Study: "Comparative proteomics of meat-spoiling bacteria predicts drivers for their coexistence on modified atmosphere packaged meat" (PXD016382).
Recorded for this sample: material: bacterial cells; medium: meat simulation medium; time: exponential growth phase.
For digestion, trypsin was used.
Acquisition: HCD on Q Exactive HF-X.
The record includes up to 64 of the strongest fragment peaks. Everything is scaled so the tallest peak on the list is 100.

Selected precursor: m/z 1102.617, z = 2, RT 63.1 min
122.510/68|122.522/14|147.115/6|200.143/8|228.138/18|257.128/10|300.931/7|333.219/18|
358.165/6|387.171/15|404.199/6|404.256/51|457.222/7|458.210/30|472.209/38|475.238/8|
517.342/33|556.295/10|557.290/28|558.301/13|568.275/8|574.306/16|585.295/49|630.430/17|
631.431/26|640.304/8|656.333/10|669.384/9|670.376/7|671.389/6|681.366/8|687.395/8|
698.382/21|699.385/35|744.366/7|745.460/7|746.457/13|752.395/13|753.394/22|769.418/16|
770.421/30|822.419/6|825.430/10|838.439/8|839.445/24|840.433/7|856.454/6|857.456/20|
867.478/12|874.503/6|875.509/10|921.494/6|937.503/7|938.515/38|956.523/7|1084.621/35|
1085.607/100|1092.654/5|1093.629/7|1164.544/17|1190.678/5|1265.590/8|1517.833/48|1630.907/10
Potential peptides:
1. QQFAVIPETPVLYDELTLK [0.90]
Modified residues: none
Monoisotopic mass: 2203.1776 Da
Cleavages seen: 8 of 18
Annotation: y13 at 1517.833; b4-NH3 at 458.210; b5 at 574.306; b3-NH3 at 387.171; b5-H2O at 556.295; b2 at 257.128; y14 at 1630.907; b6-H2O at 669.384; b4 at 475.238; b6 at 687.395; b4-H2O at 457.222; y9 at 1093.629; b3 at 404.199; y1 at 147.115; y10 at 1190.678